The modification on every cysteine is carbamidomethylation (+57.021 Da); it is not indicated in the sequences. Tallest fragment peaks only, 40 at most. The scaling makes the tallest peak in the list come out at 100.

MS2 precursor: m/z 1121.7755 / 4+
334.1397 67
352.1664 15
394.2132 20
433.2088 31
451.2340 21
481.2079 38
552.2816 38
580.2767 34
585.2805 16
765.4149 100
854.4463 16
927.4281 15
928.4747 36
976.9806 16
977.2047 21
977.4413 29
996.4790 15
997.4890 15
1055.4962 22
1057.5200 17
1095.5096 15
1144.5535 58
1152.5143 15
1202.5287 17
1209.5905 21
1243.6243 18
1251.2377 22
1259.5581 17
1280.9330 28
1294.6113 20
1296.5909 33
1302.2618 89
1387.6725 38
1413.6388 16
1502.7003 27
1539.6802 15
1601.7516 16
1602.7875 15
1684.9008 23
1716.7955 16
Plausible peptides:
#1 VFFGEPGPWFNQLDM[Oxidation]DGDKTSVFHDVDGSVSEYPGSYLTK - high, 90%
PTMs: oxidation on M15
Chemical formula: C204H287N47O66S
Error: +10.3 ppm
Matched intensity: 62%
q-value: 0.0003
From protein: Cell migration-inducing and hyaluronan-binding protein (CEMIP, Q8WUJ3)
Location: 936-975
Species: Homo sapiens
Precursor neutral mass: 4483.073 Da
Peak identities: int(FGE) = 334.1397; int(FFG) = 352.1664; b3 = 394.2132; b4 = 451.2340; int(FFGE) = 481.2079; a5 = 552.2816; b5 = 580.2767; int(PGPWF) = 585.2805; y7 = 765.4149; y17^2+ = 927.4281; y8 = 928.4747; y9 = 1057.5200; y10 = 1144.5535; y11 = 1243.6243; y24^2+ = 1294.6113; y35^3+ = 1302.2618; y13 = 1387.6725; y14 = 1502.7003; y16 = 1716.7955

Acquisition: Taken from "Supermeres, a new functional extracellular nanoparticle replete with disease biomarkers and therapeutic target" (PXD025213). Species of origin: Homo sapiens. Peptides were generated by digestion with trypsin. Data were collected with HCD fragmentation on Q Exactive Plus.